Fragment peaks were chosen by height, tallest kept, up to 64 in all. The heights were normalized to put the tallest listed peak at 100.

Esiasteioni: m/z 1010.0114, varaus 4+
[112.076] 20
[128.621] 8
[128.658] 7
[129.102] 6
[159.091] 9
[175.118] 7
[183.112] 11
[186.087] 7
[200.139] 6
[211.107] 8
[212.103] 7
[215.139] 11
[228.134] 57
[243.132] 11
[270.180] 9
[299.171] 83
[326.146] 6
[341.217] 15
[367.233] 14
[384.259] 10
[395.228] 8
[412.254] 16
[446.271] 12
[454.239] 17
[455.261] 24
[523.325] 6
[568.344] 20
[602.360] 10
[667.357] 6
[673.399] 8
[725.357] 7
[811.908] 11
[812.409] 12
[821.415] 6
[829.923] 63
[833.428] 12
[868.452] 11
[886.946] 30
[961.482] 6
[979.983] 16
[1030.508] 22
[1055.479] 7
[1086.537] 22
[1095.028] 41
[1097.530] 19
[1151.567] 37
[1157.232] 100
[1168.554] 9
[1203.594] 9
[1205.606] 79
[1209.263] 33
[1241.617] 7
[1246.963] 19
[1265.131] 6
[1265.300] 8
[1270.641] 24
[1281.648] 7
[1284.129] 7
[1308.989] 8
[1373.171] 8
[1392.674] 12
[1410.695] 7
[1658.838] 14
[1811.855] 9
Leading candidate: LNALK[Formyl]PDNRIESEGGLIETWNPNNKPFQC[Carbamidomethyl]AGVALSR - 90%
Modifications: formylation on K5 and carbamidomethylation on C29
Formula: C175H278N52O56S
Calculated monoisotopic mass: 4036.0225 Da
Precursor error: -1.5 ppm
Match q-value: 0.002
Neutral mass: 4036.016 Da
Fragment matches:
1157.232 y31 3+
299.171 b3
1205.606 y11
829.923 y15 2+
228.134 b2
1095.028 y19 2+
1151.567 y20 2+
1209.263 y32 3+
886.946 y16 2+
455.261 int. NALK[Formyl]
1270.641 y34 3+
1086.537 y29 3+
1030.508 y18 2+
568.344 b5
1246.963 y33 3+
454.239 int. PNNK
979.983 y17 2+
412.254 b4
341.217 int. ALK[Formyl]
367.233 int. LK[Formyl]P
1658.838 y15
812.409 b15 2+ isotope
833.428 y8
446.271 y4
243.132 int. IE
868.452 b16 2+
215.139 int. IE-CO
811.908 b15 2+
384.259 a4
602.360 y6
159.091 imm W
270.180 int. LK[Formyl]
1373.171 y25 2+
673.399 y7
211.107 b2-NH3
395.228 b4-NH3
175.118 y1
725.357 int. PDNRIE
212.103 int. NP
186.087 int. NA
326.146 int. NPN
1265.131 y23 2+
961.482 y9
821.415 y15-NH3 2+
667.357 y12 2+
200.139 a2

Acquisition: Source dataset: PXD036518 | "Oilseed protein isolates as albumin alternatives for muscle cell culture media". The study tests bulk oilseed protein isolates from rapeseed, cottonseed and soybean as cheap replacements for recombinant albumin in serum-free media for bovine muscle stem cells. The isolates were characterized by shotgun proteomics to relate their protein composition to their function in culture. Experimental condition: organism: Glycine max; material: soybean protein isolate; extract: alkaline extraction, acid precipitation, soluble at pH 7.2, ultrafiltration 3 kDa. Protease: trypsin. Data were collected with HCD fragmentation on Orbitrap Exploris 480.